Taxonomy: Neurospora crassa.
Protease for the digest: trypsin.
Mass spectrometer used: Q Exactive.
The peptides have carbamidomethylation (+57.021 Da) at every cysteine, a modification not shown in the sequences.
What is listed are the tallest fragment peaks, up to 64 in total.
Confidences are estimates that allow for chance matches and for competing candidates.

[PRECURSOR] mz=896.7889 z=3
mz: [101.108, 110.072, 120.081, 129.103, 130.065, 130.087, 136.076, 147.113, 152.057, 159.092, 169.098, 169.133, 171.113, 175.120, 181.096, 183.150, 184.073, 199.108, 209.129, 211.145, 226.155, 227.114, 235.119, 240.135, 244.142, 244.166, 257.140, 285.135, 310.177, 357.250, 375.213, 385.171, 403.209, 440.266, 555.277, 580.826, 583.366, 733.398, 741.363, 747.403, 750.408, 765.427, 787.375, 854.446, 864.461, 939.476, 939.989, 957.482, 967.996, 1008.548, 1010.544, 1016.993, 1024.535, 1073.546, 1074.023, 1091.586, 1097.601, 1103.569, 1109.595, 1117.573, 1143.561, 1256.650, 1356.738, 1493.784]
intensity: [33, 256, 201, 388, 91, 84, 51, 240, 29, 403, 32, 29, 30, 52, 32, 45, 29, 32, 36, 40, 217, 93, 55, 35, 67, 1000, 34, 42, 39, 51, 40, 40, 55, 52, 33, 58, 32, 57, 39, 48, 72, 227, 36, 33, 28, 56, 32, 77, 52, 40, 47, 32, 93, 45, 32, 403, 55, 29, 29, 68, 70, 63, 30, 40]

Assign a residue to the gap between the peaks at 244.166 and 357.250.
The gap amounts to 113.084; the matching residue is leucine or isoleucine (L/I) at residue mass 113.084.

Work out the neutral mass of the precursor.
Multiplying (m/z − 1.00728) by 3 gives a neutral mass of 2687.345 Da.

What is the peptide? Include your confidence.
* SRPVPIDGSVT(ph)PPAHPTADGLWIPK (confidence 0.98)

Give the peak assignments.
244.166 = y2 | 1091.586 = b11-H3PO4 | 159.092 = immonium W | 129.103 = y1-H2O | 110.072 = immonium H | 147.113 = y1 | 765.427 = b7 | 226.155 = y2-H2O | 227.114 = b2-NH3 | 1024.535 = b21-H3PO4++ | 130.087 = y1-NH3 | 750.408 = y14++ | 1117.573 = b22-H3PO4++ | 244.142 = b2 | 939.476 = b19-H3PO4++ | 235.119 = internal HP | 403.209 = internal PPAH | 1097.601 = y10 | 967.996 = b20-H3PO4++ | 440.266 = b4 | 357.250 = y3 | 183.150 = internal PI-CO | 1008.548 = b10 | 1493.784 = b15-H3PO4 | 211.145 = internal PI | 385.171 = internal PTAD | 787.375 = b15-H2O++ | 555.277 = internal PTADGL | 101.108 = immonium K | 199.108 = internal PT | 169.098 = internal PA | 181.096 = internal PT-H2O | 171.113 = internal GL | 1356.738 = b14-H3PO4

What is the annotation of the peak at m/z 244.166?
You are looking at y2 at m/z 244.166, which corresponds to the last 2 residues (PK), charge 1+.

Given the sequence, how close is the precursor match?
The m/z should be 896.7897 in theory, so the error is -0.9 ppm.

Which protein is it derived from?
Trehalose-phosphatase (NCU05041, Q7RX47), residues 231 to 255.